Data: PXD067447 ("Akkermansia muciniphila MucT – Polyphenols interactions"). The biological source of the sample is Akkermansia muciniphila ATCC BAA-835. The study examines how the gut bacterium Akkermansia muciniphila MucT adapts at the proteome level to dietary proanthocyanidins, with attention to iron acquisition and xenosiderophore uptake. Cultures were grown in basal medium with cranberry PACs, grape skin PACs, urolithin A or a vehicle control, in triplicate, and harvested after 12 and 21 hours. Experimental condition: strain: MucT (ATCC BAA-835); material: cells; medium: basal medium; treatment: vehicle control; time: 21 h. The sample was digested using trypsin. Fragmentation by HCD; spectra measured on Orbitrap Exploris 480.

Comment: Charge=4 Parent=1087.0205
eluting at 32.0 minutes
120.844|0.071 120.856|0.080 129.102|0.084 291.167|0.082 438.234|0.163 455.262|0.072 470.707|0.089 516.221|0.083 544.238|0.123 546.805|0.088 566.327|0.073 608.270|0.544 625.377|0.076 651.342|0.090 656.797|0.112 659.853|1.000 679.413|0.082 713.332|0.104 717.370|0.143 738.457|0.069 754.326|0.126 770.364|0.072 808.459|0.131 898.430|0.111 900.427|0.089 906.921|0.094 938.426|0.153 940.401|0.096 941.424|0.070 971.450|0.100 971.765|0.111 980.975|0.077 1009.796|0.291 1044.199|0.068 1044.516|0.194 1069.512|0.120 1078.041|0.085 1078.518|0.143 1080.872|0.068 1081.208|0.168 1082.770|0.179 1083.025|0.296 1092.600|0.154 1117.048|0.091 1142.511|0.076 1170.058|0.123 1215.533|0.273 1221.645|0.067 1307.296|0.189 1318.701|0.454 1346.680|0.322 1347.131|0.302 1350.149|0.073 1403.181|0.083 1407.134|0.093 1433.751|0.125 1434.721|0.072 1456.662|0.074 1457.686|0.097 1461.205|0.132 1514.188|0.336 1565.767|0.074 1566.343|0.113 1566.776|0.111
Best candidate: GASHYTHWFQPLNGSTAEKHDSFVDVDPEGNLELKFSGK - high
Explained intensity: 62%
Bond coverage: 19 of 38
Precursor neutral mass: 4344.053 Da
Peak labels: y1-H2O (129.102); y3 (291.167); y4 (438.234); b8^2 (470.707); b5 (516.221); b9^2 (544.238); y10^2 (546.805); y5 (566.327); b10^2 (608.270); y12-NH3^2 (651.342); b11^2 (656.797); y12^2 (659.853); y6 (679.413); b12^2 (713.332); y13^2 (717.370); b7 (754.326); b13^2 (770.364); y7 (808.459); b25^3 (938.426); b8 (940.401); b26^3 (971.450); b27^3 (1009.796); parent-NH3^4 (1082.770); parent-NH3^4 13C (1083.025); y10 (1092.600); y20^2 (1117.048); b10 (1215.533); y11 (1221.645); y12 (1318.701); b25^2 (1407.134); b26^2 (1456.662); b27^2 (1514.188); y29^2 (1565.767)